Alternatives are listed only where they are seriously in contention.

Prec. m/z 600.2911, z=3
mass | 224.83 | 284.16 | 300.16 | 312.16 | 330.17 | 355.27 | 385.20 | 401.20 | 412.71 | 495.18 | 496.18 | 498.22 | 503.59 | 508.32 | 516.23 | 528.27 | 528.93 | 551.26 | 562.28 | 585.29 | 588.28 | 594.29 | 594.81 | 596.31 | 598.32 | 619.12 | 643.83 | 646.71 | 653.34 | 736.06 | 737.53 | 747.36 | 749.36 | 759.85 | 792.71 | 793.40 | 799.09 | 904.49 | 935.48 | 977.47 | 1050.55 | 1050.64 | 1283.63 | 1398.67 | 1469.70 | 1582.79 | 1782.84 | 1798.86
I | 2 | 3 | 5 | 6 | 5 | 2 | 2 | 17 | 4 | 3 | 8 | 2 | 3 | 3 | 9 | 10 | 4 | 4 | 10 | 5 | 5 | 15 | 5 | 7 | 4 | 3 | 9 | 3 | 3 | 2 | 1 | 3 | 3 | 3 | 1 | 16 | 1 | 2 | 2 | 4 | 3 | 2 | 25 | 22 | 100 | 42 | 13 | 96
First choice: DTIADPHNLK(hib)IC(cam)C(cam)R (90%)
Calculated mass: 1797.8502 Da
Matched intensity: 74%
Bonds covered: 8 of 13
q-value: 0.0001
From protein: Oxaloacetate tautomerase Fahd2a, mitochondrial (Fahd2a, Q3TC72)
Position in protein: 224-237
Neutral mass: 1797.851 Da
Residues the ladder does not order: D1-T2, P6-N8, C12-R14
What each peak is: 300.16 -> int IAD, 312.16 -> b3-H2O, 330.17 -> b3, 401.20 -> b4, 495.18 -> y3, 498.22 -> b5-H2O, 516.23 -> b5, 528.27 -> y12 3+, 594.29 -> parent-H2O 3+, 596.31 -> b10 2+, 935.48 -> y6, 977.47 -> b9, 1283.63 -> y9, 1398.67 -> y10, 1469.70 -> y11, 1582.79 -> y12, 1798.86 -> parent

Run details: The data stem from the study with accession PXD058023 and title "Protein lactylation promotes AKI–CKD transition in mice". Organism of origin: Mus musculus. Conditions of this sample: material: kidney. Enzyme: trypsin. The mass spectrometer used for acquisition was timsTOF Pro. Charge deconvolution was applied to those fragments whose charge was readable.